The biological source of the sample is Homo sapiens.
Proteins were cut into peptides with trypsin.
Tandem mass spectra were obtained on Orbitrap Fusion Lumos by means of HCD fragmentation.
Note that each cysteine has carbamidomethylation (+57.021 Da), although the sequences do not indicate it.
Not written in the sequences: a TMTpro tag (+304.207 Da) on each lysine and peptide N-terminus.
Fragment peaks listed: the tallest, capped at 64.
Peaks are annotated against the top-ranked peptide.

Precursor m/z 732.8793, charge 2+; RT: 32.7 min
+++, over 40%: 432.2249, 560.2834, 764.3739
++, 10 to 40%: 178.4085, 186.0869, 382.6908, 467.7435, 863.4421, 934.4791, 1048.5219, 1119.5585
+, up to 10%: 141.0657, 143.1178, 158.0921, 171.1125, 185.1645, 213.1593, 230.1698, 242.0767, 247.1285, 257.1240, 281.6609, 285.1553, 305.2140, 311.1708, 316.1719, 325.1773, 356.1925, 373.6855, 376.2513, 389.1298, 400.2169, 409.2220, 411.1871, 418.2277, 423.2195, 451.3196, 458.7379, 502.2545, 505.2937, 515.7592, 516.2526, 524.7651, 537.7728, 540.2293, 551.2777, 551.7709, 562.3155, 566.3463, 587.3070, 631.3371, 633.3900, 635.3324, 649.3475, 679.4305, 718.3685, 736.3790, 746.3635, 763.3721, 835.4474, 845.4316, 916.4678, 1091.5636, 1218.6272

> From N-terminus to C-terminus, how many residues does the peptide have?
12 residues.

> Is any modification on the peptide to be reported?
Nope.

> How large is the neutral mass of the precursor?
1463.744 Da, the result of (m/z minus 1.00728) times 2.

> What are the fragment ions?
y2 +LD (247.1285); b1 +A (376.2513); b2 +E (505.2937); b3 +G (562.3155); b4 +S (649.3475); b5 +D (764.3739); b6 +V (863.4421); b7 +A (934.4791); b8 +N (1048.5219); b9 +A (1119.5585); b10 +V (1218.6272); b4-H2O (631.3371); b5-H2O (746.3635); b6-H2O (845.4316); b7-H2O (916.4678); a5 (736.3790); a6 (835.4474); a9 (1091.5636); internal-VA-CO (143.1178); internal-AN-CO (158.0921); internal-VA (171.1125); internal-VL-CO (185.1645); internal-AN (186.0869); internal-VL (213.1593); internal-ANA (257.1240); internal-VAN (285.1553); internal-VANA (356.1925); internal-EGSD (389.1298); intact tag (305.2140)

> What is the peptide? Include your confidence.
AEGSDVANAVLD
Est. probability: 99%
Not ruled out: none

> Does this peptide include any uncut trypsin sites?
No site was missed.

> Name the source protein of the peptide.
Pyruvate kinase PKM (PKM, P14618), residues 343 to 354.